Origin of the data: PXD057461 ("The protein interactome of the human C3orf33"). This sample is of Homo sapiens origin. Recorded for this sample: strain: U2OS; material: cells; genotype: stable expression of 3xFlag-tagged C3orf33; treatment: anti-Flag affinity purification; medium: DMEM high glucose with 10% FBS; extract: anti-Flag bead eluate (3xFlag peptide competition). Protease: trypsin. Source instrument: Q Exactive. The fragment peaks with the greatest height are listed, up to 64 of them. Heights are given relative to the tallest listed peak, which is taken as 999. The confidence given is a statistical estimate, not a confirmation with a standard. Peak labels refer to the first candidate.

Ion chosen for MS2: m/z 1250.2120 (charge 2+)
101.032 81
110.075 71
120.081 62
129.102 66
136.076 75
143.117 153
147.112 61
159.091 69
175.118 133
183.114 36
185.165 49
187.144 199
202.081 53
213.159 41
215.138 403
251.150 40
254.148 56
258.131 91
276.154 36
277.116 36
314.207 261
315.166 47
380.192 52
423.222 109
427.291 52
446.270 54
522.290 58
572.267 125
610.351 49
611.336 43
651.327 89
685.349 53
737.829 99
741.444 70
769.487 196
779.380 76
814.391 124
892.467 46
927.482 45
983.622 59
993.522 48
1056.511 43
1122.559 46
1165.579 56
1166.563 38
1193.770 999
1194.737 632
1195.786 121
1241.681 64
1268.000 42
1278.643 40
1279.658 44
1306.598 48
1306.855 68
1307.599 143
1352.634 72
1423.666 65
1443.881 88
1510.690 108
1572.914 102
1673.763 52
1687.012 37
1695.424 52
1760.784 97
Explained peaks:
143.12: a(1)
175.12: y(1)
254.15: b(2)-H2O
380.19: int IEH
446.27: y(4)
572.27: b(5)
685.35: b(6)
769.49: y(7)
814.39: b(7)
927.48: b(8)
983.62: y(9)
1056.51: b(9)
1193.77: y(11)
1241.68: prec-NH3^2+
1306.86: y(12)
1443.88: y(13)
Putative peptide: [Carbamidomethyl]-ITENGLEIEHIPITLPIIASLR 0.75; else another sequence or form 0.25
Observed mass: 2498.409 Da